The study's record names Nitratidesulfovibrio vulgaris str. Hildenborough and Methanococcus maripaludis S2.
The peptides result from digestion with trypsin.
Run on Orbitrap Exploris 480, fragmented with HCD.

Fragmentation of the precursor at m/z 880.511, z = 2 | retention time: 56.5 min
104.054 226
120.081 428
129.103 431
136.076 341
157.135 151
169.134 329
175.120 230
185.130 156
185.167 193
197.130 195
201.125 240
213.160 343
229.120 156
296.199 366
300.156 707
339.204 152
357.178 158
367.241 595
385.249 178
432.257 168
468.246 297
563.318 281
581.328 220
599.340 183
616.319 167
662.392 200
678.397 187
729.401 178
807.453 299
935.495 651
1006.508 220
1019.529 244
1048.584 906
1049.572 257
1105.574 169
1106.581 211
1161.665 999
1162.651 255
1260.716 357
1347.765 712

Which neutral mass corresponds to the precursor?
Multiplying (m/z − 1.00728) by 2 gives a neutral mass of 1759.007 Da.

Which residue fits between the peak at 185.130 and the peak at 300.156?
A residue mass of 115.027, that of aspartate (D), matches the observed gap of 115.026.

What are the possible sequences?
LADISVILQEVFSGIR (firm)

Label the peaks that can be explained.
{"1161.67": "y10+", "1048.58": "y9+", "1347.77": "y12+", "300.16": "b3+", "935.50": "y8+", "120.08": "imm. F", "1260.72": "y11+", "213.16": "internal VI", "468.25": "y8++", "201.13": "internal IS", "175.12": "y1+", "581.33": "y10++", "185.17": "internal VI-CO", "678.40": "y6+", "599.34": "b6+", "432.26": "y4+", "357.18": "internal QEV", "185.13": "b2+", "229.12": "internal DI", "157.14": "a2+"}

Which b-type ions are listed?
b2, b3 and b6.

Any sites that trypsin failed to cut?
There are none.

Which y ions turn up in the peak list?
y1, y4, y6, y8, y9, y10, y11 and y12.

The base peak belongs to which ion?
The signal at m/z 1161.665 is annotated y10+: the last 10 residues (ILQEVFSGIR), charge 1+.